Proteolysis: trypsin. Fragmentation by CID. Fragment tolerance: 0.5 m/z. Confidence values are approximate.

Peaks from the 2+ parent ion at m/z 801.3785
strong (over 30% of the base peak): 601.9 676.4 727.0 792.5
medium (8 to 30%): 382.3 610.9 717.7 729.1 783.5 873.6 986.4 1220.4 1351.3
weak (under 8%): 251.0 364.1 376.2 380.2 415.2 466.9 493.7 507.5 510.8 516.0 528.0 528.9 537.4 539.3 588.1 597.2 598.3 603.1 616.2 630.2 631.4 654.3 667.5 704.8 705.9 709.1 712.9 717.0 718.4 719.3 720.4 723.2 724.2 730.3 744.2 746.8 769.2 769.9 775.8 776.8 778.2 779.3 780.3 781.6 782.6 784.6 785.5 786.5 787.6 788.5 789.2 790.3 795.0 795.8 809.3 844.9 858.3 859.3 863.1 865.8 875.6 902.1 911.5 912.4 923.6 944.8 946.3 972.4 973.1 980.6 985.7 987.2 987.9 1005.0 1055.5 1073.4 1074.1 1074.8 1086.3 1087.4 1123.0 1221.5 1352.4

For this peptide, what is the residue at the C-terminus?
Methionine, M.

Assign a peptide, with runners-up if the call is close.
(tmt)-NATNVEQAFM(ox)TM
Estimated confidence: 0.99

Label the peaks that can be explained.
y2 = 251.0 | y5 = 616.2 | b4 = 630.2 | b4 M+1 = 631.4 | b5 = 729.1 | b5 M+1 = 730.3 | y6 = 744.2 | p-H2O^2+ = 792.5 | b6 = 858.3 | b6 M+1 = 859.3 | y8 = 972.4 | b7 = 986.4 | y9 = 1086.3 | y9 M+1 = 1087.4 | b10 = 1351.3 | b10 M+1 = 1352.4

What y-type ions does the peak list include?
y2, y5, y6, y8 and y9.

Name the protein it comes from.
Ras-related protein Rab-1B (RAB1B, Q9H0U4, Homo sapiens), residues 154 to 165; number of other genes with the same peptide: 2.